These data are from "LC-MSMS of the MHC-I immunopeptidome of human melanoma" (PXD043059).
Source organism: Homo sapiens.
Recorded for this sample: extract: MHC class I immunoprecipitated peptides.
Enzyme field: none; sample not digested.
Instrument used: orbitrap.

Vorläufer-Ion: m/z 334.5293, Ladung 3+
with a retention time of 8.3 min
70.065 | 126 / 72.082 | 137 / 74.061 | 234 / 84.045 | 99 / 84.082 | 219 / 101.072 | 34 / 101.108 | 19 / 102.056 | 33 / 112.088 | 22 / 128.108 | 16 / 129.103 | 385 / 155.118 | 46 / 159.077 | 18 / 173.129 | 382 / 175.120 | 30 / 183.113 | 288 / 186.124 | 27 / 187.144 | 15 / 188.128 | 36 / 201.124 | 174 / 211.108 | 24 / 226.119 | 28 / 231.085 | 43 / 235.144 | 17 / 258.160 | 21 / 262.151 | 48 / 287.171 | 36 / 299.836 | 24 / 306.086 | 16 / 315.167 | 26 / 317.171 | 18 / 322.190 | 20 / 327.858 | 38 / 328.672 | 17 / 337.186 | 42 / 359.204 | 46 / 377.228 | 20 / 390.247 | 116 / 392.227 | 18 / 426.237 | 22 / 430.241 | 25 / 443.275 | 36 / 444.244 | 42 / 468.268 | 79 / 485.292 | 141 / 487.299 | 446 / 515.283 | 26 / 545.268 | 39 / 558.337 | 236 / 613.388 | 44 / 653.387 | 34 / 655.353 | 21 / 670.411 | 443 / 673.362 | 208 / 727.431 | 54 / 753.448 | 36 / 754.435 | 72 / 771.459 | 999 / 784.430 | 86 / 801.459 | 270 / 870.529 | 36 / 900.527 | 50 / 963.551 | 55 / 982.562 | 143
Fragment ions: 70.065 imm P, 72.082 imm V, 74.061 y1^2, 84.082 imm K-NH3, 101.108 imm K, 112.088 imm R-NH3, 129.103 y1-H2O, 173.129 a2, 183.113 b2-H2O, 201.124 b2, 315.167 internal-KDA, 328.672 y6-NH3^2, 337.186 y6^2, 390.247 y3, 392.227 y7-H2O^2, 426.237 b4-H2O, 444.244 b4, 487.299 y4, 515.283 b5, 558.337 y5, 655.353 y6-H2O, 673.362 y6, 784.430 y7-NH3, 801.459 y7, 900.527 y8
Best match: TVKDAPSRK
Confidence: 99%
Mods: none
Precursor mass error: -0.5 ppm
Explained intensity: 55%
Cleavages seen: 7 of 8
From protein: Lysine-specific demethylase 5B (KDM5B, Q9UGL1)
Position in protein: 1536-1544
Observed mass: 1000.566 Da
Order taken from the database: S7-R8